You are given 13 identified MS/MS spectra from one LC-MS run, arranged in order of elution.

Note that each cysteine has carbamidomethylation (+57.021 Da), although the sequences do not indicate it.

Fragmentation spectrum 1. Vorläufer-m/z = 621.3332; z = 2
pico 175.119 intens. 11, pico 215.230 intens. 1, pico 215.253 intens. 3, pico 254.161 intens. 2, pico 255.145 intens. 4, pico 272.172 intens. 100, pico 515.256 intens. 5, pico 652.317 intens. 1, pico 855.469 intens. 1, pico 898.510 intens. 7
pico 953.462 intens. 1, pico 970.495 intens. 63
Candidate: AAVVDKDRDPR (0.90)
Protein: 3-hydroxyisobutyryl-CoA hydrolase (FRAAL2805, Q0RM03)
Position in protein: 363-373
Peak assignments:
m/z 175.12: y1
m/z 254.16: y2-18
m/z 255.15: y2-17
m/z 272.17: y2
m/z 515.26: DKDR internal
m/z 855.47: b8
m/z 953.46: b9-17
m/z 970.50: b9

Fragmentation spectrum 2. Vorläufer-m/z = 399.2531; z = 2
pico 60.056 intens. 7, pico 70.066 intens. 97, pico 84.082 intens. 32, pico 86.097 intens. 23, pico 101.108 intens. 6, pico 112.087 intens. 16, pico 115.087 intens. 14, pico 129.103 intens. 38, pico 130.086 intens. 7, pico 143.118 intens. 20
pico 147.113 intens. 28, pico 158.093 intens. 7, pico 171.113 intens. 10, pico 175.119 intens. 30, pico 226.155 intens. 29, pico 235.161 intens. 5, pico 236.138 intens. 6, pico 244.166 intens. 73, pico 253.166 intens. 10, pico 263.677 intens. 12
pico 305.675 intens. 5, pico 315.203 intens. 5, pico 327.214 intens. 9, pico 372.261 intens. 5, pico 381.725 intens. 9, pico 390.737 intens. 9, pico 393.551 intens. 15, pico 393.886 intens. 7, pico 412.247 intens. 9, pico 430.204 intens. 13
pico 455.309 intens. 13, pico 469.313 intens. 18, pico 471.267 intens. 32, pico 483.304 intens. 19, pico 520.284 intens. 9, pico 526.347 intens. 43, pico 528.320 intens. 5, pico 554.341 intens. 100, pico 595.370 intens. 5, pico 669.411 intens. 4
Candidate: LRGGVAPK (0.99)
Protein: Iron-sulfur cluster carrier protein (FRAAL6085, Q0RCW5)
Position in protein: 97-104
Peak assignments:
m/z 70.07: imm. P
m/z 84.08: imm. K-17
m/z 86.10: imm. L/I
m/z 101.11: imm. K
m/z 112.09: imm. R-17
m/z 129.10: y1-18
m/z 130.09: y1-17
m/z 143.12: VA-28 internal
m/z 147.11: y1
m/z 171.11: VA internal
m/z 226.16: y2-18
m/z 244.17: y2
m/z 253.17: b2-17
m/z 315.20: y3
m/z 327.21: b3
m/z 390.74: prec-17^2
m/z 455.31: a5
m/z 483.30: b5
m/z 526.35: a6
m/z 528.32: y6
m/z 554.34: b6

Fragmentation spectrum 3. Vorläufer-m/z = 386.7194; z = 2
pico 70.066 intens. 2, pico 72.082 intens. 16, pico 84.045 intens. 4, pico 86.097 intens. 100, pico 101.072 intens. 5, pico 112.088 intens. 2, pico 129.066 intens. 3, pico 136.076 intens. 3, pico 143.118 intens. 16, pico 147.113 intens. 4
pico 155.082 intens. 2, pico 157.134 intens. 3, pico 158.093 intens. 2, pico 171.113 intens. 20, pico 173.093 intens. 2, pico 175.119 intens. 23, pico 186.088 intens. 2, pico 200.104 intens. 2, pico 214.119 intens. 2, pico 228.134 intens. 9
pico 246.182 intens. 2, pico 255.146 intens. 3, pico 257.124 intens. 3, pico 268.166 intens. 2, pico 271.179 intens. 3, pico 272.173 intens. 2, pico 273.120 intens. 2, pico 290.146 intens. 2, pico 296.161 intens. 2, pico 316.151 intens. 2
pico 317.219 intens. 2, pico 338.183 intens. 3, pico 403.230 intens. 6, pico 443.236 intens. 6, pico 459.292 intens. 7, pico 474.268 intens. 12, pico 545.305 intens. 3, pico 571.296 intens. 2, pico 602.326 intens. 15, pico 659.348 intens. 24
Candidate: LGGAALDR (0.99)
Protein: Uncharacterized protein (FRAAL6041, Q0RD09)
Position in protein: 253-260
Peak assignments:
m/z 86.10: imm. L/I
m/z 101.07: GA-28 internal
m/z 112.09: imm. R-17
m/z 129.07: GA internal
m/z 143.12: a2
m/z 158.09: y1-17
m/z 171.11: b2
m/z 175.12: y1
m/z 186.09: GGA internal
m/z 200.10: GAA internal
m/z 228.13: b3
m/z 257.12: GGAA internal
m/z 273.12: y2-17
m/z 290.15: y2
m/z 403.23: y3
m/z 474.27: y4
m/z 545.31: y5
m/z 602.33: y6
m/z 659.35: y7

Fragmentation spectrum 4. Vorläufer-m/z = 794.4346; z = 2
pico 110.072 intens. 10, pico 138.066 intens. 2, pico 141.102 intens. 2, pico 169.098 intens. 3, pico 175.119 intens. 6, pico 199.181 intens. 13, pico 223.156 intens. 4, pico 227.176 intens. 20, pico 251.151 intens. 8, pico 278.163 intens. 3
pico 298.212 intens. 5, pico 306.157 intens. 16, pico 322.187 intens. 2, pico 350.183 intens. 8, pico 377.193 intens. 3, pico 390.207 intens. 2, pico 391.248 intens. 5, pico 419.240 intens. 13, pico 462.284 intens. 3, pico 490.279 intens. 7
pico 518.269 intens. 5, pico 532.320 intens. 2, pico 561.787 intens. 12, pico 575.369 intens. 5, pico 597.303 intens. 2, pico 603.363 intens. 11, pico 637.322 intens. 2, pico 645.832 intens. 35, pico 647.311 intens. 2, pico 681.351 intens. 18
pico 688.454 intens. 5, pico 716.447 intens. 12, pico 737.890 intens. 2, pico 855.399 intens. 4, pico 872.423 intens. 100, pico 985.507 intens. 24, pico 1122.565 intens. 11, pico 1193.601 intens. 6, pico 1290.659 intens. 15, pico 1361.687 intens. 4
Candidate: LLAPAHLPQEQSQR (0.99)
Protein: Sulfurtransferase (FRAAL0943, Q0RS56)
Position in protein: 167-180
Peak assignments:
m/z 110.07: imm. H
m/z 141.10: AP-28 internal
m/z 169.10: AP internal
m/z 175.12: y1
m/z 199.18: a2
m/z 223.16: HL-28 internal
m/z 227.18: b2
m/z 251.15: HL internal
m/z 298.21: b3
m/z 306.16: PAH internal
m/z 322.19: AHL internal
m/z 377.19: APAH internal
m/z 390.21: y3
m/z 419.24: PAHL internal
m/z 518.27: y4
m/z 561.79: y9^2
m/z 575.37: a6
m/z 597.30: y10^2
m/z 603.36: b6
m/z 637.32: y11-17^2
m/z 645.83: y11^2
m/z 647.31: y5
m/z 681.35: y12^2
m/z 688.45: a7
m/z 716.45: b7
m/z 737.89: y13^2
m/z 855.40: y7-17
m/z 872.42: y7
m/z 985.51: y8
m/z 1122.57: y9
m/z 1193.60: y10
m/z 1290.66: y11
m/z 1361.69: y12

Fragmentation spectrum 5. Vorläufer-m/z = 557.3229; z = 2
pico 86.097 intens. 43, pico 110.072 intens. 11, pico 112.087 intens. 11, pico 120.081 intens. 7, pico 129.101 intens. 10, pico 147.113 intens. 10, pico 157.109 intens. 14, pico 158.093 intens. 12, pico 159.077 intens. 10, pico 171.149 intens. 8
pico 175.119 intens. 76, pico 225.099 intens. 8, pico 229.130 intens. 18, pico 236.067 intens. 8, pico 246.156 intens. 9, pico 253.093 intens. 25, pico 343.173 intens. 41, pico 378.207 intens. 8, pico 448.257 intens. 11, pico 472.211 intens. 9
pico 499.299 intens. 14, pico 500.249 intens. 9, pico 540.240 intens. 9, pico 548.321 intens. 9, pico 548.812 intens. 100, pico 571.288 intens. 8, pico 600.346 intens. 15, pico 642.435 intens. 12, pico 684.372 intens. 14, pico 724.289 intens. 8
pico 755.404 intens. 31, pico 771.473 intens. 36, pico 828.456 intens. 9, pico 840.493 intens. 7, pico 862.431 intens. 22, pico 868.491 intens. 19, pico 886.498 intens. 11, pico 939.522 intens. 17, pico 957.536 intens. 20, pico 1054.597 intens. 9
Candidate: RADEVLAIAR (0.99)
Protein: Zinc protease (FRAAL5752, Q0RDT2)
Position in protein: 361-370
Peak assignments:
m/z 86.10: imm. L/I
m/z 112.09: imm. R-17
m/z 157.11: y1-18
m/z 158.09: y1-17
m/z 175.12: y1
m/z 229.13: y2-17
m/z 246.16: y2
m/z 343.17: b3
m/z 378.21: b7^2
m/z 472.21: b4
m/z 548.32: prec-18^2
m/z 548.81: prec-17^2
m/z 571.29: b5
m/z 642.44: y6
m/z 684.37: b6
m/z 755.40: b7
m/z 771.47: y7
m/z 840.49: a8
m/z 868.49: b8
m/z 886.50: y8
m/z 939.52: b9
m/z 957.54: y9

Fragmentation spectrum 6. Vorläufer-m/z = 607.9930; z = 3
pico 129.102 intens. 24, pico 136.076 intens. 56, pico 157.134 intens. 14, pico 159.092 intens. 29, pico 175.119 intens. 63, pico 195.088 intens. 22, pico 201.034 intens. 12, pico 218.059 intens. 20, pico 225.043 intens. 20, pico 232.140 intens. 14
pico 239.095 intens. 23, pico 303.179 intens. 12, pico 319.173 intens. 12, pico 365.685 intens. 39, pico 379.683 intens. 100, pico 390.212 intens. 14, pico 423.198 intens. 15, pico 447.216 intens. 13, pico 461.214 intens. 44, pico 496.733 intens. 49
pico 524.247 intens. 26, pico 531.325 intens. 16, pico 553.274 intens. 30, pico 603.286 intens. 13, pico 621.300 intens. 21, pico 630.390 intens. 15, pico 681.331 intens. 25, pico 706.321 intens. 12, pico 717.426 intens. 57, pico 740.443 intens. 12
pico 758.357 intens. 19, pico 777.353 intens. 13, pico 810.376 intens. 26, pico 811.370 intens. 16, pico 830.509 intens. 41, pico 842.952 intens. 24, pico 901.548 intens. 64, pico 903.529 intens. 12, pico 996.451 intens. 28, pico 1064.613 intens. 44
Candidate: HGLDTPHYAISVIKDR (0.99)
Protein: Uncharacterized protein (FRAAL5888, Q0RDF6)
Position in protein: 124-139
Peak assignments:
m/z 136.08: imm. Y
m/z 175.12: y1
m/z 195.09: b2
m/z 379.68: b7^2
m/z 423.20: b4
m/z 461.21: b8^2
m/z 496.73: b9^2
m/z 524.25: b5
m/z 531.33: y4
m/z 553.27: b10^2
m/z 603.29: b6-18
m/z 621.30: b6
m/z 630.39: y5
m/z 717.43: y6
m/z 758.36: b7
m/z 830.51: y7
m/z 842.95: y15^2
m/z 901.55: y8
m/z 1064.61: y9
Likely also present: GCWEQYASGR, charge 2, m/z 607.26; its peaks: b2 218.06, y2 232.14, y3 319.17, y4 390.21, y6 681.33, y7 810.38, y8 996.45

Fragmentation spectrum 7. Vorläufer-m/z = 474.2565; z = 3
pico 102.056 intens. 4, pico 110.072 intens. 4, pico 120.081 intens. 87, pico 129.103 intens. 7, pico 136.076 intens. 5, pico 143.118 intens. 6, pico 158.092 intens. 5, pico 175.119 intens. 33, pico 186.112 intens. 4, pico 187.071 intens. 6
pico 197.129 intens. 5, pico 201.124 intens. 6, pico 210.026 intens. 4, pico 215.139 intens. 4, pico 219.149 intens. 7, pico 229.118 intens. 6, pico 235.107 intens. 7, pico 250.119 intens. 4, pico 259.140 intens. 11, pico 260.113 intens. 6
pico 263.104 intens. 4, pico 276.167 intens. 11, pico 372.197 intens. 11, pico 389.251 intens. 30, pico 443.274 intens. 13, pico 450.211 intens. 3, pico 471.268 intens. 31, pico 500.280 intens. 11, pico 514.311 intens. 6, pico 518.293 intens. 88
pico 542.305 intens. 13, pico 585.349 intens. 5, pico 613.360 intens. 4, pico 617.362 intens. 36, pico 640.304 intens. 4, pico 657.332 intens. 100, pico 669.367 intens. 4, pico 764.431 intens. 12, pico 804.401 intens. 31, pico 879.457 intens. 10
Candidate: RGASVADFVEITR (0.99)
Protein: Large ribosomal subunit protein uL2 (rplB, Q0RRR8)
Position in protein: 14-26
Peak assignments:
m/z 102.06: imm. E
m/z 120.08: imm. F
m/z 158.09: y1-17
m/z 175.12: y1
m/z 187.07: AD internal
m/z 197.13: IT-18 internal
m/z 201.12: VE-28 internal
m/z 215.14: IT internal
m/z 229.12: VE internal
m/z 235.11: DF-28 internal
m/z 259.14: y2-17
m/z 263.10: DF internal
m/z 276.17: y2
m/z 372.20: b4
m/z 389.25: y3
m/z 443.27: a5
m/z 471.27: b5
m/z 500.28: y4-18
m/z 514.31: a6
m/z 518.29: y4
m/z 542.31: b6
m/z 617.36: y5
m/z 640.30: b7-17
m/z 657.33: b7
m/z 764.43: y6
m/z 804.40: b8
m/z 879.46: y7

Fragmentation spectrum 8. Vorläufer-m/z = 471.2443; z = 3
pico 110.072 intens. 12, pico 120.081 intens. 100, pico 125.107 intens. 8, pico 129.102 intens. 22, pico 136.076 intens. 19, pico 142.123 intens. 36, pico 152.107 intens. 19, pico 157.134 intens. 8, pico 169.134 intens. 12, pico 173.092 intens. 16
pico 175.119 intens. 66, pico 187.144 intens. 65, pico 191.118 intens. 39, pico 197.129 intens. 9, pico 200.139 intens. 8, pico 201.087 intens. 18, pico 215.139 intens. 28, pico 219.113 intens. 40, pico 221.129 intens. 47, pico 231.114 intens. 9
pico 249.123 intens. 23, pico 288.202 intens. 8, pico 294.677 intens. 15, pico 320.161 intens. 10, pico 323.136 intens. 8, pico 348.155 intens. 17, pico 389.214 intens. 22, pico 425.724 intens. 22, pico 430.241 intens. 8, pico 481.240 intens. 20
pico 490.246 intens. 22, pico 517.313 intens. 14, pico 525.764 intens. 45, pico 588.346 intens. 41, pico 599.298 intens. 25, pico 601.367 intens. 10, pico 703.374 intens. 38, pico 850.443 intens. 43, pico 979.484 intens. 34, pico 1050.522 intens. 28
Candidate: LTFAEFDAKVDR (0.99)
Protein: Cyclohex-1-ene-1-carboxylate:CoA ligase (FRAAL3497, Q0RK20)
Position in protein: 63-74
Peak assignments:
m/z 120.08: imm. F
m/z 173.09: AE-28 internal
m/z 175.12: y1
m/z 187.14: a2
m/z 191.12: FA-28 internal
m/z 197.13: b2-18
m/z 200.14: AK internal
m/z 201.09: AE internal
m/z 215.14: b2
m/z 219.11: FA internal
m/z 221.13: TF-28 internal
m/z 231.11: TF-18 internal
m/z 249.12: TF internal
m/z 294.68: y5^2
m/z 320.16: TFA internal
m/z 348.16: FAE internal
m/z 389.21: y3
m/z 425.72: y7^2
m/z 481.24: y8-18^2
m/z 490.25: y8^2
m/z 517.31: y4
m/z 525.76: y9^2
m/z 588.35: y5
m/z 599.30: y10^2
m/z 703.37: y6
m/z 850.44: y7
m/z 979.48: y8
m/z 1050.52: y9

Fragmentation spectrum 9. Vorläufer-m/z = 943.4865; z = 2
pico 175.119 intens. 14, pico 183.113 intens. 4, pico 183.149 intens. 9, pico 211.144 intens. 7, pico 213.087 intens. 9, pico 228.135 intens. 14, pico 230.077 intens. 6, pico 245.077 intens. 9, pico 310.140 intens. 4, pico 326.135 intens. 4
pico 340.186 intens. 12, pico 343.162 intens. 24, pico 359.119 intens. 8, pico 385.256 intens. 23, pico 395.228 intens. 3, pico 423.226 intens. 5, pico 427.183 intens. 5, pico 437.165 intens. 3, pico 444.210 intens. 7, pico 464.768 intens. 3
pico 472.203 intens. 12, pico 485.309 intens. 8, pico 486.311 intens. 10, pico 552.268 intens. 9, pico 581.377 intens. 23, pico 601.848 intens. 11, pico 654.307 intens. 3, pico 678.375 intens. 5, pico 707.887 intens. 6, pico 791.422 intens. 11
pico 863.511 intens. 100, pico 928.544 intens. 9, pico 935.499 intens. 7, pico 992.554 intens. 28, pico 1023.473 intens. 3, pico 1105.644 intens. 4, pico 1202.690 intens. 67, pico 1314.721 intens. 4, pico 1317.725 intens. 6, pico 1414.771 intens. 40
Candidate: LNDEPDPIEPGQPVPLR (0.99)
Protein: FHA domain-containing protein (FRAAL6520, Q0RBP1)
Position in protein: 480-496
Peak assignments:
m/z 175.12: y1
m/z 183.15: PI-28 internal
m/z 211.14: PI internal
m/z 213.09: PD internal
m/z 228.14: b2
m/z 230.08: ND internal
m/z 245.08: DE internal
m/z 310.14: PDP internal
m/z 326.14: b3-17
m/z 340.19: PIE internal
m/z 343.16: b3
m/z 359.12: NDE internal
m/z 385.26: y3
m/z 423.23: PDPI internal
m/z 444.21: a4
m/z 472.20: b4
m/z 552.27: PDPIE internal
m/z 581.38: y5
m/z 601.85: y11^2
m/z 707.89: y13^2
m/z 863.51: y8
m/z 992.55: y9
m/z 1023.47: b9
m/z 1105.64: y10
m/z 1202.69: y11
m/z 1317.73: y12
m/z 1414.77: y13

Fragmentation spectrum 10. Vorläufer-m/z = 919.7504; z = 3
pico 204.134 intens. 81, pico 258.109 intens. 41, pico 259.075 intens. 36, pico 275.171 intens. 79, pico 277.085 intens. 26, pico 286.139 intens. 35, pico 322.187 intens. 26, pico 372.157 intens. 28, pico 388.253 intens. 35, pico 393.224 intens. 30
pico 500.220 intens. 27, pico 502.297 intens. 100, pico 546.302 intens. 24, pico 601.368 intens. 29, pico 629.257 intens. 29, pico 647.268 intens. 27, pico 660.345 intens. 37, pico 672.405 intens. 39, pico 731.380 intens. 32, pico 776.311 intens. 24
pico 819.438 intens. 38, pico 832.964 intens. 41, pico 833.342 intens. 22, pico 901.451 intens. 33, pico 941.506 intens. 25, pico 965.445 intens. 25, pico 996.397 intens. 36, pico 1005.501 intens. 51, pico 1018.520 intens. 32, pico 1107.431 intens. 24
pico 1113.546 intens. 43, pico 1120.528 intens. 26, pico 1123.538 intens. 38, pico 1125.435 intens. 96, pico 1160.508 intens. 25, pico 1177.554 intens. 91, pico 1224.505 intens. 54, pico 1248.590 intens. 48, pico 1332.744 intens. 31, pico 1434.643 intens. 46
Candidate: EM[Oxidation]LQEEGYEVVGEAGDGEM[Oxidation]AVNLAGK (0.99)
Protein: Transcriptional regulatory protein PdtaR (FRAAL4619, Q0RGX5)
Position in protein: 26-51
Peak assignments:
m/z 204.13: y2
m/z 258.11: QE internal
m/z 259.08: b2-18
m/z 275.17: y3
m/z 277.09: b2
m/z 286.14: VGE internal
m/z 372.16: b3-18
m/z 388.25: y4
m/z 500.22: b4-18
m/z 502.30: y5
m/z 601.37: y6
m/z 629.26: b5-18
m/z 647.27: b5
m/z 672.41: y7
m/z 776.31: b6
m/z 819.44: y8
m/z 833.34: b7
m/z 941.51: y10-64
m/z 996.40: b8
m/z 1005.50: y10
m/z 1107.43: b9-18
m/z 1113.55: y12-64
m/z 1120.53: y11
m/z 1125.44: b9
m/z 1160.51: y12-17
m/z 1177.55: y12
m/z 1224.51: b10
m/z 1248.59: y13
m/z 1434.64: y15

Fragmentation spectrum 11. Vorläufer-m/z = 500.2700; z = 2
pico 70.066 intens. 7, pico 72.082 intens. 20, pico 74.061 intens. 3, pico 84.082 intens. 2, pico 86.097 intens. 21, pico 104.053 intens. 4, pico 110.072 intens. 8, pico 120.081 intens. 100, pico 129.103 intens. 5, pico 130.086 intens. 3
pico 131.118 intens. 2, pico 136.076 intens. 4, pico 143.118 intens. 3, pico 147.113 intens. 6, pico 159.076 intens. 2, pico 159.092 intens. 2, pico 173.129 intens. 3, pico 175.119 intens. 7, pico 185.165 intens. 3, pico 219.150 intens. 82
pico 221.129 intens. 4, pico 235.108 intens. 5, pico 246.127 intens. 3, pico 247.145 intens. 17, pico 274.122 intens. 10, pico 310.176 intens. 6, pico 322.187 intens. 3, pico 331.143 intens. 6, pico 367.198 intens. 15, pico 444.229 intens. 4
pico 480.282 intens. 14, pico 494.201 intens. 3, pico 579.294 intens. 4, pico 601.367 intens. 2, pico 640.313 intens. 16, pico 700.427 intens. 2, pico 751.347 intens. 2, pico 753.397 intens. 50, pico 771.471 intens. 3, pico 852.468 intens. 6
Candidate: FVLCLGYK (0.99)
Protein: Glucose-1-phosphate cytidylyltransferase (CDP-glucose pyrophosphorylase) (FRAAL6241, Q0RCG1)
Position in protein: 65-72
Peak assignments:
m/z 72.08: imm. V
m/z 84.08: imm. K-17
m/z 86.10: imm. L/I
m/z 120.08: imm. F
m/z 129.10: y1-18
m/z 130.09: y1-17
m/z 136.08: imm. Y
m/z 147.11: y1
m/z 219.15: a2
m/z 246.13: LC-28 internal
m/z 247.15: b2
m/z 274.12: LC internal
m/z 310.18: y2
m/z 331.14: CLG internal
m/z 367.20: y3
m/z 444.23: LCLG internal
m/z 480.28: y4
m/z 640.31: y5
m/z 753.40: y6
m/z 852.47: y7

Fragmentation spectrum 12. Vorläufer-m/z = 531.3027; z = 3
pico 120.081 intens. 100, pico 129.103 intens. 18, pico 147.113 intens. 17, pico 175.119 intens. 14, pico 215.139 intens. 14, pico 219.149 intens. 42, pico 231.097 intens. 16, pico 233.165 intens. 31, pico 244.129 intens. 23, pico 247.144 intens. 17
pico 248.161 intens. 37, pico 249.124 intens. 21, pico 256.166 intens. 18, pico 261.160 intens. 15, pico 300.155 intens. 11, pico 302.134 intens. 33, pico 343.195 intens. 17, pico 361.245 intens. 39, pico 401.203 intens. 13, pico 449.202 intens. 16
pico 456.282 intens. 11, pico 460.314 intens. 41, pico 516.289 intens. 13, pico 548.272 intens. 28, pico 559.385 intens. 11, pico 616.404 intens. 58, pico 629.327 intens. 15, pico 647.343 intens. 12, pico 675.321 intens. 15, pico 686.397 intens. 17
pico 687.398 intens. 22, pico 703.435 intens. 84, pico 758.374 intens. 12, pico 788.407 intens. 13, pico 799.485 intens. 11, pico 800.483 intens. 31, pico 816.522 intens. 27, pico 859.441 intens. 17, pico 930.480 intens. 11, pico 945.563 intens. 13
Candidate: VFTEAVELSGVVLTK (0.99)
Protein: Signal recognition particle receptor FtsY (ftsY, Q0RDN9)
Position in protein: 358-372
Peak assignments:
m/z 120.08: imm. F
m/z 129.10: y1-18
m/z 147.11: y1
m/z 215.14: LT internal
m/z 219.15: a2
m/z 231.10: TE internal
m/z 244.13: SGV internal
m/z 247.14: b2
m/z 248.16: y2
m/z 249.12: FT internal
m/z 256.17: GVV internal
m/z 300.16: EAV internal
m/z 302.13: TEA internal
m/z 343.20: SGVV internal
m/z 361.25: y3
m/z 401.20: TEAV internal
m/z 449.20: FTEA internal
m/z 460.31: y4
m/z 548.27: b5
m/z 559.39: y5
m/z 616.40: y6
m/z 629.33: b6-18
m/z 647.34: b6
m/z 703.44: y7
m/z 758.37: b7-18
m/z 816.52: y8
m/z 945.56: y9

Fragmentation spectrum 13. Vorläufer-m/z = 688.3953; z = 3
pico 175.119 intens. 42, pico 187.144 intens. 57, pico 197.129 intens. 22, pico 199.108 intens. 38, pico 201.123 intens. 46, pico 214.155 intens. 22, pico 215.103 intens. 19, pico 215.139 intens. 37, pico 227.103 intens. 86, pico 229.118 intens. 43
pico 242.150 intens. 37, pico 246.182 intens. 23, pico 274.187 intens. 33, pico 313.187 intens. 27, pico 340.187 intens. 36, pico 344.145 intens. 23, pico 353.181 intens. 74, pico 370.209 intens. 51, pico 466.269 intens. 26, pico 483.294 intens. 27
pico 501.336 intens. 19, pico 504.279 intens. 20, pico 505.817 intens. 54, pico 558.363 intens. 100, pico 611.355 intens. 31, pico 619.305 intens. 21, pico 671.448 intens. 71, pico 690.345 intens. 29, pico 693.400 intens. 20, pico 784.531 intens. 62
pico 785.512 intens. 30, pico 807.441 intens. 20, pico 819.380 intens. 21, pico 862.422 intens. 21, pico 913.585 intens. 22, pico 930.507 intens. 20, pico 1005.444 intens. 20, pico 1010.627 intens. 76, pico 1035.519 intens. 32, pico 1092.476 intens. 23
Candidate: QIQLQVDLDPELLGGVVVK (0.99)
Protein: ATP synthase subunit delta (atpH, Q0RDB1)
Position in protein: 236-254
Peak assignments:
m/z 199.11: PE-28 internal
m/z 201.12: DL-28 internal
m/z 214.16: a2
m/z 215.10: VD internal
m/z 227.10: PE internal
m/z 229.12: DL internal
m/z 242.15: b2
m/z 246.18: y2
m/z 313.19: GGVV internal
m/z 340.19: PEL internal
m/z 344.15: DLD internal
m/z 353.18: b3-17
m/z 370.21: b3
m/z 466.27: b4-17
m/z 483.29: b4
m/z 501.34: y5
m/z 505.82: y10^2
m/z 558.36: y6
m/z 611.36: b5
m/z 671.45: y7
m/z 693.40: b6-17
m/z 784.53: y8
m/z 807.44: b7-18
m/z 1010.63: y10

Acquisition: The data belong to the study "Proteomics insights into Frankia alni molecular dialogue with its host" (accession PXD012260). Sample origin: Frankia alni ACN14a. Proteomic profiling of the nitrogen-fixing actinobacterium Frankia alni ACN14a to define proteins involved in its molecular dialogue with its actinorhizal plant host. Recorded for this sample: strain: ACN14a. Digestion enzyme: trypsin. Instrument for these spectra: Q Exactive.